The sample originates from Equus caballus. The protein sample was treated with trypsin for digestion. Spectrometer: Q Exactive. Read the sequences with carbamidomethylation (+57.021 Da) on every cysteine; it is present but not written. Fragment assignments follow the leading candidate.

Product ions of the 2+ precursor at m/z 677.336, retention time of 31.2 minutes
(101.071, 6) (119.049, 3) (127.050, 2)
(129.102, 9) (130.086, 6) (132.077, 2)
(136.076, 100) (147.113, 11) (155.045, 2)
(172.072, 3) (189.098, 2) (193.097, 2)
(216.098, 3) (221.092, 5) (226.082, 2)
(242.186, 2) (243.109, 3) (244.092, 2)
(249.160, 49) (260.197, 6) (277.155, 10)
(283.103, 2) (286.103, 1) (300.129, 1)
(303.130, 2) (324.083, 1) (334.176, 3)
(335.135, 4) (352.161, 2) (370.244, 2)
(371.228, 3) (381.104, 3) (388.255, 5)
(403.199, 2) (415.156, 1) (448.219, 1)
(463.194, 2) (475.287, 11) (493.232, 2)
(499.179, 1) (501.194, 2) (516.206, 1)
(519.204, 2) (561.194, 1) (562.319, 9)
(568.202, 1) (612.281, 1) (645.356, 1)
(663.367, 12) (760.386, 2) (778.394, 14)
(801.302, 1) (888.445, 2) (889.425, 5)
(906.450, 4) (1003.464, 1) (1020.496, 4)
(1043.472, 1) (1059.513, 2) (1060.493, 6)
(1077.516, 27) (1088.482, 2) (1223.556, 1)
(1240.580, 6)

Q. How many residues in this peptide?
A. Its length is 12 residues.

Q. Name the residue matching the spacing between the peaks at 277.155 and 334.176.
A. The gap equals 57.021 and corresponds to glycine (G), which has a residue mass of 57.021.

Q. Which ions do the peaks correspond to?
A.
  147.11 y1 +K
  260.20 y2 +L
  388.26 y3 +Q
  475.29 y4 +S
  562.32 y5 +S
  663.37 y6 +T
  778.39 y7 +D
  906.45 y8 +Q
  1020.50 y9 +N
  1077.52 y10 +G
  1240.58 y11 +Y
  277.16 b2 +IY
  334.18 b3 +G
  448.22 b4 +N
  129.10 y1-H2O
  130.09 y1-NH3
  242.19 y2-H2O
  370.24 y3-H2O
  371.23 y3-NH3
  645.36 y6-H2O
  760.39 y7-H2O
  888.45 y8-H2O
  889.43 y8-NH3
  1003.46 y9-NH3
  1059.51 y10-H2O
  1060.49 y10-NH3
  1223.56 y11-NH3
  612.28 y11-NH3 2+
  249.16 a2
  172.07 int GN
  193.10 int YG-CO
  216.10 int SQ
  221.09 int YG
  243.11 int NQ
  244.09 int QD
  300.13 int GNQ
  303.13 int SSQ
  335.14 int YGN
  415.16 int GNQD
  463.19 int YGNQ
  101.07 Imm-Q
  136.08 Imm-Y

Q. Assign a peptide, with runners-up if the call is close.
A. IYGNQDTSSQLK
Match confidence: 0.99

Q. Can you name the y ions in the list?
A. y1, y2, y3, y4, y5, y6, y7, y8, y9, y10 and y11.